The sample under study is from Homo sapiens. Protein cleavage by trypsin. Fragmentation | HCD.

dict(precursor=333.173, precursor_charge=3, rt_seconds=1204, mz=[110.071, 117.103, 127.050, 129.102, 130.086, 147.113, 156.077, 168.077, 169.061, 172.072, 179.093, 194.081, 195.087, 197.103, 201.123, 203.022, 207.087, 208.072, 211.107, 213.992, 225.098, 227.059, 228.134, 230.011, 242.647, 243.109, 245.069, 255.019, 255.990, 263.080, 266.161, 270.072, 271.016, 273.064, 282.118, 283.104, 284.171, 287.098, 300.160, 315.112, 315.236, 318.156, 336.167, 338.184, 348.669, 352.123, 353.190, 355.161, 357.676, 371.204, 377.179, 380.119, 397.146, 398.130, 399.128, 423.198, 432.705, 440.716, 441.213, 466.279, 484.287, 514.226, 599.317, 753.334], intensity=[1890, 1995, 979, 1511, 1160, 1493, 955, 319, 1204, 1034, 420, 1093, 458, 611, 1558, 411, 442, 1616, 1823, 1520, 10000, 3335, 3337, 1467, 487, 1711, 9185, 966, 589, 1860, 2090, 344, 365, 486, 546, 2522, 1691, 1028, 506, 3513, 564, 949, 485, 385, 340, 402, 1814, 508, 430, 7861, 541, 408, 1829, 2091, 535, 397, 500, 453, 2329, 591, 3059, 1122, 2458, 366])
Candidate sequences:
1) VQGNDISHK - 99%
Elemental formula: C41H68N14O15 | Theoretical neutral mass: 996.4989 Da | Protein: V-set and transmembrane domain-containing protein 2A (VSTM2A, Q8TAG5) | Location: 103-111 | Species: Homo sapiens | Neutral mass: 996.497 Da
Fragment matches:
| m/z | ion |
|---|---|
| 371.204 | y3 |
| 228.134 | b2 |
| 484.287 | y4 |
| 599.317 | y5 |
| 441.213 | y8-NH3++ |
| 266.161 | y2-H2O |
| 110.071 | immonium H |
| 211.107 | b2-NH3 |
| 353.190 | y3-H2O |
| 284.171 | y2 |
| 129.102 | y1-H2O |
| 147.113 | y1 |
| 130.086 | y1-NH3 |
| 514.226 | b5 |
| 287.098 | internal GND |
| 466.279 | y4-H2O |
| 377.179 | y7-NH3++ |
| 300.160 | y5++ |
| 242.647 | y4++ |
| 440.716 | y8-H2O++ |
| 338.184 | internal ISH |
| 348.669 | y6-NH3++ |